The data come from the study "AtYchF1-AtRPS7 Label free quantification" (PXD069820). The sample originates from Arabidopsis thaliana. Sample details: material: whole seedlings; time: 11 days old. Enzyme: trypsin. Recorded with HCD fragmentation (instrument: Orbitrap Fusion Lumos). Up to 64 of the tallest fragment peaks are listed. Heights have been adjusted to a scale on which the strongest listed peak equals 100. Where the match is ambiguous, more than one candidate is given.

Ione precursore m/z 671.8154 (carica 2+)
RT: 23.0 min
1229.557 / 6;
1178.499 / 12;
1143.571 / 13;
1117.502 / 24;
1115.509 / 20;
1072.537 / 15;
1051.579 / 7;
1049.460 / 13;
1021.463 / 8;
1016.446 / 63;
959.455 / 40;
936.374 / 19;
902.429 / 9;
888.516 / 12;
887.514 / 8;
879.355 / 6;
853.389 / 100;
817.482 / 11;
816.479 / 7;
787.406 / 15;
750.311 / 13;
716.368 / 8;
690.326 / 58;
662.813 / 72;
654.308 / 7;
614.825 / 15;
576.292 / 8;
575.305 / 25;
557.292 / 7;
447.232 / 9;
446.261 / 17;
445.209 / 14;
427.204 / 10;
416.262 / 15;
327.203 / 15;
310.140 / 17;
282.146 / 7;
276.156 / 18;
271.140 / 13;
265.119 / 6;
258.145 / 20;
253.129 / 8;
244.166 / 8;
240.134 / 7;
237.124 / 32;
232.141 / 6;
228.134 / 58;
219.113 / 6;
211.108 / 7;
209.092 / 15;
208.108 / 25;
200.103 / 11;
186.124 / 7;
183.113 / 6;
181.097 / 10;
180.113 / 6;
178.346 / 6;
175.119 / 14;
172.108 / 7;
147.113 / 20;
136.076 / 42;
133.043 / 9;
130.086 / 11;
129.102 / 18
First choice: QPTYYDEGLEK (confidence 99%)
Elemental formula: C60H87N13O22
Theoretical neutral mass: 1341.6089 Da
Error: +5.5 ppm
Matched intensity: 59%
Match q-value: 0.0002
Neutral mass: 1341.616 Da
Identified fragments: y1-H2O 129.102; y1-NH3 130.086; imm Y 136.076; y1 147.113; b2-H2O 208.108; b2-NH3 209.092; internal TY-CO 237.124; y2-H2O 258.145; internal TY 265.119; y2 276.156; b3-NH3 310.140; y7^2 427.204; y4 446.261; y5-H2O 557.292; y5 575.305; parent-H2O^2 662.813; y6 690.326; b6-H2O 750.311; y7 853.389; b7-H2O 879.355; b8-H2O 936.374; y8 1016.446; b9-H2O 1049.460; y9 1117.502; b10-H2O 1178.499
Probable second peptide in the scan: INVYYNEASGGR (2+), giving y1 175.119; b2 228.134; y2 232.141; b3 327.203; y5 447.232; y10 1115.509; y11 1229.557